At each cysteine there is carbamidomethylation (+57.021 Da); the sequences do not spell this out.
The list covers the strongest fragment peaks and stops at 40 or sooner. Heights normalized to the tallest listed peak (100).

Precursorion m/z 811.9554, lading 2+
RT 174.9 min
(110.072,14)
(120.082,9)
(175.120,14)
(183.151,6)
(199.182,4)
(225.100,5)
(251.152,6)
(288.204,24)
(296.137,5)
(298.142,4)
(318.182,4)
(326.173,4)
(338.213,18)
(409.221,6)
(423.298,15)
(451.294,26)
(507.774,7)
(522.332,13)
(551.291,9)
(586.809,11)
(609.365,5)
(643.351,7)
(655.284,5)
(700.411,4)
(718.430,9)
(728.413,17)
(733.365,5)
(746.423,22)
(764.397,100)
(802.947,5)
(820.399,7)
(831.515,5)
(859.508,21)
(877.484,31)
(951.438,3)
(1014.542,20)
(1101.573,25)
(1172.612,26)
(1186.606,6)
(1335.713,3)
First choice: [-17.0265]-QILIASHLPSYELR
Conf.: 0.99
Next best: none in contention
Modifications: cyclisation to pyroglutamate on the N-terminus
Error: +8.3 ppm
Cleavages seen: 8 of 13
Protein match: Acetyl-CoA carboxylase 2 (ACACB, O00763)
Organism: Homo sapiens
Measured neutral mass: 1621.896 Da
What each peak is:
(110.072,14) Imm-H
(120.082,9) unassigned
(175.120,14) y1+
(183.151,6) unassigned
(199.182,4) unassigned
(225.100,5) internal-SH
(251.152,6) internal-HL
(288.204,24) y2+
(296.137,5) internal-ASH
(298.142,4) unassigned
(318.182,4) unassigned
(326.173,4) unassigned
(338.213,18) b3+
(409.221,6) internal-IASH
(423.298,15) a4+
(451.294,26) b4+
(507.774,7) y8++
(522.332,13) b5+
(551.291,9) y9++
(586.809,11) y10++
(609.365,5) b6+
(643.351,7) y11++
(655.284,5) unassigned
(700.411,4) unassigned
(718.430,9) a7+
(728.413,17) b7-H2O+
(733.365,5) unassigned
(746.423,22) b7+
(764.397,100) y6+
(802.947,5) parent-H2O++
(820.399,7) unassigned
(831.515,5) a8+
(859.508,21) b8+
(877.484,31) y7+
(951.438,3) unassigned
(1014.542,20) y8+
(1101.573,25) y9+
(1172.612,26) y10+
(1186.606,6) unassigned
(1335.713,3) b12+

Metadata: The sample comes from Homo sapiens. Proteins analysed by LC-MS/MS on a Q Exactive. Conditions of this sample: method: Q Exactive, LC-MS/MS. The proteins were cleaved with trypsin. Frag. method: HCD.